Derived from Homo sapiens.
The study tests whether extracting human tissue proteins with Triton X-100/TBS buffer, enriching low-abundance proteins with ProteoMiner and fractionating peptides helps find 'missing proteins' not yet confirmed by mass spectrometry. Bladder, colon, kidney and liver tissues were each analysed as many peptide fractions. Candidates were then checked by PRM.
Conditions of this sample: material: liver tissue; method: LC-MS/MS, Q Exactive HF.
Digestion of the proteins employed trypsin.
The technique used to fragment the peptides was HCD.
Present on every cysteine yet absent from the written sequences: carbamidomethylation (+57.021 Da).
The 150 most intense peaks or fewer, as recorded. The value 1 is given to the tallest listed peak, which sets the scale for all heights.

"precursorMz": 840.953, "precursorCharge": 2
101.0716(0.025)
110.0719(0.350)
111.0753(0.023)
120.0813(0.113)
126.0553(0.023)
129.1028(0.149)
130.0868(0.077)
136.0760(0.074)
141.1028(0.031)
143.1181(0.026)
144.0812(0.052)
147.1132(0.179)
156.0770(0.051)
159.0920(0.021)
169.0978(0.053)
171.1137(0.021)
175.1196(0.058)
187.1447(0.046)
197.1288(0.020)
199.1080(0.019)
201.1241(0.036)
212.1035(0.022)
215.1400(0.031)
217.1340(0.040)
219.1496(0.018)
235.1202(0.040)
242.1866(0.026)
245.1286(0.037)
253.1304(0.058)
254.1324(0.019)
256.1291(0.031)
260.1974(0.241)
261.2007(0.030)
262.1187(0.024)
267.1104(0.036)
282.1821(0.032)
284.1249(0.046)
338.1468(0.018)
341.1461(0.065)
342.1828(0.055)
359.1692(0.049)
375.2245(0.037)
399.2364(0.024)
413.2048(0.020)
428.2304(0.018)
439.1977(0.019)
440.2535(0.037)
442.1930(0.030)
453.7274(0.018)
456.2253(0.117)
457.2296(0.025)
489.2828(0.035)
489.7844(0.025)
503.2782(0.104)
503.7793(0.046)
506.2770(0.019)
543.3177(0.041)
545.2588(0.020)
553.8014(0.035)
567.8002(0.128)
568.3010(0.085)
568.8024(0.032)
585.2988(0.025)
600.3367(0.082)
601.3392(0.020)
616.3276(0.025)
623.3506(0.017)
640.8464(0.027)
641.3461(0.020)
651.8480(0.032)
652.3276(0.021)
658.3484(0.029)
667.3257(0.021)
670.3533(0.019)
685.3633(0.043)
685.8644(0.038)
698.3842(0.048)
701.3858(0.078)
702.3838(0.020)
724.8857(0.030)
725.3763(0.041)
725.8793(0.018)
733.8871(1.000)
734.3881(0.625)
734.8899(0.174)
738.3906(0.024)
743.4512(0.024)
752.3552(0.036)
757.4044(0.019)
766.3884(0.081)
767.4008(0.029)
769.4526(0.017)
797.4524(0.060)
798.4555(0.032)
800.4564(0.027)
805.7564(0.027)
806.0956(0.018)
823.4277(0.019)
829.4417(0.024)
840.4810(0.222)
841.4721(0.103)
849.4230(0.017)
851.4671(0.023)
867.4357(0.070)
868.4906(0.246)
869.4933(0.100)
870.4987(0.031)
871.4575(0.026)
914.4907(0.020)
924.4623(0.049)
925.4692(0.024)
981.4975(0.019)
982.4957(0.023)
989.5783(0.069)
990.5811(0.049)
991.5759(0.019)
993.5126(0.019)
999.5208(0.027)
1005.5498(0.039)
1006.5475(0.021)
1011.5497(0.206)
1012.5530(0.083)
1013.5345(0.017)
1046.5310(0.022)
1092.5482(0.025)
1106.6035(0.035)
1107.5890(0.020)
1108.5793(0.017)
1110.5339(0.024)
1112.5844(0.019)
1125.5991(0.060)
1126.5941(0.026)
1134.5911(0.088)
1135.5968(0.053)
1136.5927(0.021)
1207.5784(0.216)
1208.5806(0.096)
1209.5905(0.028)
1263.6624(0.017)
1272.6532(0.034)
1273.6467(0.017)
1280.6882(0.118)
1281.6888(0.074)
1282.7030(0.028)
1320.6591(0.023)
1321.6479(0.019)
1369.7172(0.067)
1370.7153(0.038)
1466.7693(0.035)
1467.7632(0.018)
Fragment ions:
ion	m/z
y1	147.11
y2	260.20
y3	375.22
y5	543.32
y6	600.34
y7	701.39
y8	800.46
y9	914.49
y10	1011.55
y10²⁺	506.28
y11	1125.60
y12	1272.65
y13	1369.72
y13²⁺	685.36
y14	1466.77
y14²⁺	733.89
b2	215.14
b6	670.35
y1-H2O	129.10
y1-NH3	130.09
y2-H2O	242.19
y11-H2O	1107.59
y14-H2O²⁺	724.89
y14-NH3²⁺	725.38
b2-H2O	197.13
a2	187.14
int(PA-CO)	141.10
int(PA)	169.10
int(TP-CO)	171.11
int(TP)	199.11
int(VT)	201.12
int(NP)	212.10
int(PF-CO)	217.13
int(PF)	245.13
int(TGP)	256.13
int(FN)	262.12
int(PAD)	284.12
int(GPAD)	341.15
int(PPF)	342.18
int(PPFN)	456.23
int(PPFNPN)	667.33
imm(F)	120.08
y2 13C	261.20
int(PPFN) 13C	457.23
y6 13C	601.34
y13²⁺ 13C	685.86
y7 13C	702.38
y14-NH3²⁺ 13C	725.88
y14²⁺ 13C	734.39
y14²⁺ 13C2	734.89
y10 13C	1012.55
y11 13C	1126.59
y12 13C	1273.65
y13 13C	1370.72
y14 13C	1467.76
ID: LTPPFNPNVTGPADLK
Est. probability: 99%
Molecular formula: C77H121N19O23; Explained intensity: 50%; Cleavages seen: 13 of 15; Neutral mass: 1679.891 Da